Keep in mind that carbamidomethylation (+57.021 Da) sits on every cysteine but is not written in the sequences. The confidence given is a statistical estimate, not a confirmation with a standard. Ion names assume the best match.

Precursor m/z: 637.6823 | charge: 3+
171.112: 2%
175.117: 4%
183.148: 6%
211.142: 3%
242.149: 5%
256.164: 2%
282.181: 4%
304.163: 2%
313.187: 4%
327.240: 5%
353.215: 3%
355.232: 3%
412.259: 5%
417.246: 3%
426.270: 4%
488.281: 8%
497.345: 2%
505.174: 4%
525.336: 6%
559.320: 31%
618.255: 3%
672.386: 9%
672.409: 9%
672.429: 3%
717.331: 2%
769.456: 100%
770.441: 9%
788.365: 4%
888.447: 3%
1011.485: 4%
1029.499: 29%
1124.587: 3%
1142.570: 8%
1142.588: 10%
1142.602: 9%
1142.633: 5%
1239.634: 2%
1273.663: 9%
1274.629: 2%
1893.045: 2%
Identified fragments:
175.117: y1 +R
304.163: y2 +E
417.246: y3 +I
488.281: y4 +A
559.320: y5 +A
672.409: y6 +I
769.456: y7 +P
171.112: b2 +LG
242.149: b3 +A
355.232: b4 +I
426.270: b5 +A
525.336: b6 +V
1029.499: b11
1142.588: b12 +L
1239.634: b13 +P
1011.485: b11-H2O
1124.587: b12-H2O
327.240: a4
497.345: a6
183.148: int. LP-CO
211.142: int. LP
256.164: int. AIA
282.181: int. PIA
313.187: int. GAIA
353.215: int. PIAA
Candidates, best first:
* LGAIAVM[+15.9949]ADGNLPIAAIER (confidence 99%)
Mods: oxidation on M7
Backbone bonds with an ion: 13 of 18
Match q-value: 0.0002
Neutral mass: 1910.025 Da

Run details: Digestion protease: trypsin. Data acquired on TripleTOF 5600.